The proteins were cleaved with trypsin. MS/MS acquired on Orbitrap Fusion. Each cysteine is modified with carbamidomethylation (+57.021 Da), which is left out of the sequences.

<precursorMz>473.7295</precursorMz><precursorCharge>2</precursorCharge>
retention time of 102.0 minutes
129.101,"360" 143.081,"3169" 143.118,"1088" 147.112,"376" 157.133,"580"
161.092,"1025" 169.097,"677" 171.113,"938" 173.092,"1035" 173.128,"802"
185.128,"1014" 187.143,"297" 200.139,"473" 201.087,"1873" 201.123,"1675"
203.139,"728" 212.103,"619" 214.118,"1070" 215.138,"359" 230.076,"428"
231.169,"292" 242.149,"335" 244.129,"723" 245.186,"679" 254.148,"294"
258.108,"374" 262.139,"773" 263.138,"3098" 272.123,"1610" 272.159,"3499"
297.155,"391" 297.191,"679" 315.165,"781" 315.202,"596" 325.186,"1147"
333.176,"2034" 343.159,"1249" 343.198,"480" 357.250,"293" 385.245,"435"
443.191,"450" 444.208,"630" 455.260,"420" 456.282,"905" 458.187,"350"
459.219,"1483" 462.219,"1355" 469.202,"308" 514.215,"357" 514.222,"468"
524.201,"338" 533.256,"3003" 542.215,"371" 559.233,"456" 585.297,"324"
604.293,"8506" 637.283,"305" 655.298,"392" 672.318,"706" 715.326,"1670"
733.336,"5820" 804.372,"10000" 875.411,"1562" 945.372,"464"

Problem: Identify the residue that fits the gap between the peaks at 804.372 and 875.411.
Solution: Between the peaks lies a gap of 71.039, matching alanine (A), for which the residue mass is 71.037.

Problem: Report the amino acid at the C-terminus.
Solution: It is lysine (K).

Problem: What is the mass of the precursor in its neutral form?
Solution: From (m/z − 1.00728) × 2 we get 945.444 Da.

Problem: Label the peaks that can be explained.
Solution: 129.101 [y1-18], 143.081 [b2], 147.112 [y1], 173.092 [int AE-28], 201.087 [int AE], 214.118 [b3], 244.129 [y2-18], 262.139 [y2], 272.123 [int AAE], 315.165 [y3-18], 333.176 [y3], 343.159 [b4], 444.208 [y4-18], 462.219 [y4], 533.256 [y5], 604.293 [y6], 715.326 [y7-18], 733.336 [y7], 804.372 [y8], 875.411 [y9]

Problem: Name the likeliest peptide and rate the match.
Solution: AAAEAAEADK - very strong

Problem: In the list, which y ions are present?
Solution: y1, y2, y3, y4, y5, y6, y7, y8 and y9.

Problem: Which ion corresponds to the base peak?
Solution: That's y8 at m/z 804.372, in other words the last 8 residues (AEAAEADK), charge 1+.

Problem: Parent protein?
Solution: Small ribosomal subunit protein uS5 (rpsE, A0A2I1I1L9), residues 213 to 222.